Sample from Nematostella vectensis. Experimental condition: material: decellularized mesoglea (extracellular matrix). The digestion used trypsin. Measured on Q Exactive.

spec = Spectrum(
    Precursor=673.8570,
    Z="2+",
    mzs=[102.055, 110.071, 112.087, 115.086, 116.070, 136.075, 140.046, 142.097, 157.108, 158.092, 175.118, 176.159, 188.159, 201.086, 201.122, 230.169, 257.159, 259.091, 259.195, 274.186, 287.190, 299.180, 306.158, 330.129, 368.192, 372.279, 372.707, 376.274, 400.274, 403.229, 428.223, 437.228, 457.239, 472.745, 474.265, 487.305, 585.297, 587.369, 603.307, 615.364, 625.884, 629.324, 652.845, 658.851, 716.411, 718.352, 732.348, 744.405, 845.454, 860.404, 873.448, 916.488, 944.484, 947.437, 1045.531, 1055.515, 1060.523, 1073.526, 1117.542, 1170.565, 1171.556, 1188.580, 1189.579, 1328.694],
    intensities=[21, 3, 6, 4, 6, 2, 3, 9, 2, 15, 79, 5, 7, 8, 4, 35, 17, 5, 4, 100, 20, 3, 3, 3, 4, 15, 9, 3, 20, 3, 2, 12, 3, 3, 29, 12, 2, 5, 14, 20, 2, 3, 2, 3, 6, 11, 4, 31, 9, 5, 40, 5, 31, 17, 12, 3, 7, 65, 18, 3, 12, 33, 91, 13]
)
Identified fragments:
y1 +R	175.118
y2 +V	274.186
y3 +E	403.229
y4 +A	474.265
y5 +E	603.307
y6 +E	732.348
y7 +Q	860.404
y8 +S	947.437
y9 +L	1060.523
b1 +[TMT6plex]-G	287.190
b2 +L	400.274
b3 +S	487.305
b4 +Q	615.364
b5 +E	744.405
b6 +E	873.448
b7 +A	944.484
b8 +E	1073.526
y1-H2O	157.108
y1-NH3	158.092
y2-NH3	257.159
y4-NH3	457.239
y5-H2O	585.297
b8-H2O	1055.515
a1	259.195
a2	372.279
a4	587.369
a5	716.411
a6	845.454
a7	916.488
a8	1045.531
internal EA	201.086
internal LS	201.122
internal EE	259.091
internal EEA	330.129
imm E	102.055
imm R-NH3	112.087
intact tag	230.169
Likeliest peptide: [TMT6plex]-GLSQEEAEVR - confident
Modifications: a TMT 6/10/11-plex tag on the N-terminus
Molecular formula: C53[13C]4H96N15[15N]O21
Precursor error: -3.4 ppm
Matched intensity: 71%
Backbone bonds with an ion: 9 of 9
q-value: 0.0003
Protein match: Sodium/potassium-transporting ATPase subunit alpha (NEMVEDRAFT_v1g245490, A7SII2)
Organism: Nematostella vectensis
Residues whose order the peaks leave open: none